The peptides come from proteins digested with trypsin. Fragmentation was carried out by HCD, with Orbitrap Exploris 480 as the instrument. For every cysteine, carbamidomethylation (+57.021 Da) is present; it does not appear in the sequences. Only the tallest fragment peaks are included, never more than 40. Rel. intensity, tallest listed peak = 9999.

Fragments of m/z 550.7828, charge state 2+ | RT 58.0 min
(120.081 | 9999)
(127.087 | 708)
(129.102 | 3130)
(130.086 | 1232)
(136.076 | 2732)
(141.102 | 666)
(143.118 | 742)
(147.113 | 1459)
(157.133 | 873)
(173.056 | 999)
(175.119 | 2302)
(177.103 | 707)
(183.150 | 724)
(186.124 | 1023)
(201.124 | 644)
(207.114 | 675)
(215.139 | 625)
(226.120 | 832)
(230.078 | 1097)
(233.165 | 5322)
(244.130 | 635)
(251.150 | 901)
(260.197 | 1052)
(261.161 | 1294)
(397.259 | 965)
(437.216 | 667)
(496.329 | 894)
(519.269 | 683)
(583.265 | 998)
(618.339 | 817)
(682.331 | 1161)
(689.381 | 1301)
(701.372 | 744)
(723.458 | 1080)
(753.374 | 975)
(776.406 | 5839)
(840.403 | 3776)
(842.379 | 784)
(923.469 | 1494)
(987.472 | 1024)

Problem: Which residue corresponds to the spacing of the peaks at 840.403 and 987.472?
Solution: Gap 147.069: phenylalanine (F), residue mass 147.068.

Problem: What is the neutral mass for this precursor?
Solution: 1099.551 Da, which is the difference m/z − 1.00728 multiplied by 2.

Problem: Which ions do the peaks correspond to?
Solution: 175.119 y(1) +R | 583.265 y(4) +M(ox)NF | 682.331 y(5) +V | 753.374 y(6) +A | 840.403 y(7) +S | 987.472 y(8) +F | 261.161 b(2) +IF | 519.269 y(4)-CH4SO | 618.339 y(5)-CH4SO | 776.406 y(7)-CH4SO | 923.469 y(8)-CH4SO | 233.165 a(2) | 120.081 immonium F

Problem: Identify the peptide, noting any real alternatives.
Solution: IFSAVM(ox)NFR (confident)

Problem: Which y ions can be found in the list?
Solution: y1, y4, y5, y6, y7 and y8.